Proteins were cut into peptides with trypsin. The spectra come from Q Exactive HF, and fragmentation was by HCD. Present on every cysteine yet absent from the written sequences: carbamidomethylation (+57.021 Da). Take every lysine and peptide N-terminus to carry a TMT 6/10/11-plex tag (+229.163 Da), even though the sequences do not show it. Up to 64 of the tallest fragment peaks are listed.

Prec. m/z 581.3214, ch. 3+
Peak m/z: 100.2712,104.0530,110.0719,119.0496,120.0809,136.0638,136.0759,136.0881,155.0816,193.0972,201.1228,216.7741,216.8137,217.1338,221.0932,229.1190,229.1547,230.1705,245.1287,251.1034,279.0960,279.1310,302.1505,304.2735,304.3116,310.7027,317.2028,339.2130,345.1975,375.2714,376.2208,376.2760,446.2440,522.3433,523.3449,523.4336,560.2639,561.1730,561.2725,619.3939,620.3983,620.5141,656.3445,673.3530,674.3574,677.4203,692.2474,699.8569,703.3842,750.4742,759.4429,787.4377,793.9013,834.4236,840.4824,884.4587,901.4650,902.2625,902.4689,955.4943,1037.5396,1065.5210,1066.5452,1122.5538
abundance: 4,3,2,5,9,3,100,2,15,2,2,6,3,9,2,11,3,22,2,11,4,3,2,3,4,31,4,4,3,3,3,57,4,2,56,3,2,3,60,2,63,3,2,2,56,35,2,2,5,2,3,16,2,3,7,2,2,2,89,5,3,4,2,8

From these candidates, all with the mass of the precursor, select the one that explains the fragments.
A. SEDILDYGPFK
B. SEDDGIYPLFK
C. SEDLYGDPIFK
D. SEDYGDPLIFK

SEDILDYGPFK, labeled A.

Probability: 99%
Labelled peaks: immonium F (120.0809), immonium Y (136.0759), internal GP (155.0816), internal YG-CO (193.0972), internal DI-CO (201.1228), internal PF-CO (217.1338), internal YG (221.0932), internal DI (229.1190), cleaved tag (230.1705), internal PF (245.1287), internal DY-CO (251.1034), internal DY (279.0960), internal GPF (302.1505), y3^2 (310.7027), b1 (317.2028), y4^2 (339.2130), y1 (376.2760), b2 (446.2440), y2 (523.3449), b3 (561.2725), y3 (620.3983), b4-H2O (656.3445), b4 (674.3574), y4 (677.4203), a5 (759.4429), b5 (787.4377), y5 (840.4824), b6-H2O (884.4587), b6 (902.4689), b8 (1122.5538)